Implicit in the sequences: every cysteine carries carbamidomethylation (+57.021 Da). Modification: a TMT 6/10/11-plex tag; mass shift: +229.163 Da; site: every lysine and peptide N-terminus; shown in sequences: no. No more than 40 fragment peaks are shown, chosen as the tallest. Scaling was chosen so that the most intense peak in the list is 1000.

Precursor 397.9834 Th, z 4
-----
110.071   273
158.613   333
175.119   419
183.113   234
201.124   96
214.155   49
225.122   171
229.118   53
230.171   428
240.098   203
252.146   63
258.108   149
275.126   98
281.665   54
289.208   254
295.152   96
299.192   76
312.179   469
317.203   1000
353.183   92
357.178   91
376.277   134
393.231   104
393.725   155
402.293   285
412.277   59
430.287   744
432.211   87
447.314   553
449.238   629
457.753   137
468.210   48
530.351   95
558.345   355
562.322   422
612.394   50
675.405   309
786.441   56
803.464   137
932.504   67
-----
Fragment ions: imm(H) (110.071), y(1) (175.119), int VE-CO (201.124), y(3)^2+ (225.122), int VE (229.118), tag ion (230.171), int EQ-H2O (240.098), int EQ (258.108), int HH (275.126), y(4)^2+ (281.665), a(1) (289.208), y(2)-NH3 (295.152), y(2) (312.179), b(1) (317.203), int QVE (357.178), p-NH3^4+ (393.725), a(2) (402.293), b(2)-H2O (412.277), b(2) (430.287), y(3)-NH3 (432.211), y(3) (449.238), y(7)-H2O^2+ (457.753), a(3) (530.351), b(3) (558.345), y(4) (562.322), y(5) (675.405), y(6) (803.464), y(7) (932.504)
Candidates, best first:
  SLQVEQLLHHR	very high
PTMs: only the fixed ones
Bonds covered: 10 of 10
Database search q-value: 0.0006
Stretches of unproven order: none

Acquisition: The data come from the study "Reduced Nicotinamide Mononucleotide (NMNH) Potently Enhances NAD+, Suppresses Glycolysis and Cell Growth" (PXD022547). Sample: Homo sapiens. Conditions of this sample: material: cultured cells. The digestion used trypsin. Fragmentation was carried out by HCD, with Orbitrap Fusion Lumos as the instrument.